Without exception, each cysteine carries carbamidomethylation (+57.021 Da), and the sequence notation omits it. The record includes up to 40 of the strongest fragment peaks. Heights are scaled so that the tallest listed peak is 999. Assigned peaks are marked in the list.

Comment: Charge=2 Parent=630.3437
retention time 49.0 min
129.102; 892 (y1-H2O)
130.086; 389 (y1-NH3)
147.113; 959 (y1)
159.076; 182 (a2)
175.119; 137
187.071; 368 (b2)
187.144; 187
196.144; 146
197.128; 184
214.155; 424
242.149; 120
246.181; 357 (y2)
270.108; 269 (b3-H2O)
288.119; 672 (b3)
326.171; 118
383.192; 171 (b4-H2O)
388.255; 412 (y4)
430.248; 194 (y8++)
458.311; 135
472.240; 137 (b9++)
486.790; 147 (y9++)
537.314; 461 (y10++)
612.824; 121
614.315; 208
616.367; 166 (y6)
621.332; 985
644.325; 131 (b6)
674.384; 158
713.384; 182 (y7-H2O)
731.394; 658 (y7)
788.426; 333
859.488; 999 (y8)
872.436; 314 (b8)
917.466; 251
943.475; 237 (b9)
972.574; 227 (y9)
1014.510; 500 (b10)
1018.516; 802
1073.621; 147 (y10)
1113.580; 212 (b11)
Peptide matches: {"GETIKDLDAAVK": 0.99}
Modifications: none; Chemical formula: C54H94N14O20; Monoisotopic mass: 1258.6769 Da; Error: -3.2 ppm; Matched intensity: 69%; Cleavages seen: 9 of 11; Measured neutral mass: 1258.673 Da; Order taken from the database: G1-E2, L7-D8
Likely co-fragmented peptide: QITENTDAVIR (2+), giving 175.119 = y1 | 242.149 = b2 | 458.311 = y4 | 674.384 = y6 | 788.426 = y7 | 917.466 = y8 | 1018.516 = y9

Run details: Proteins were cut into peptides with trypsin. Tandem mass spectra were obtained on Orbitrap Exploris 480 by means of HCD fragmentation.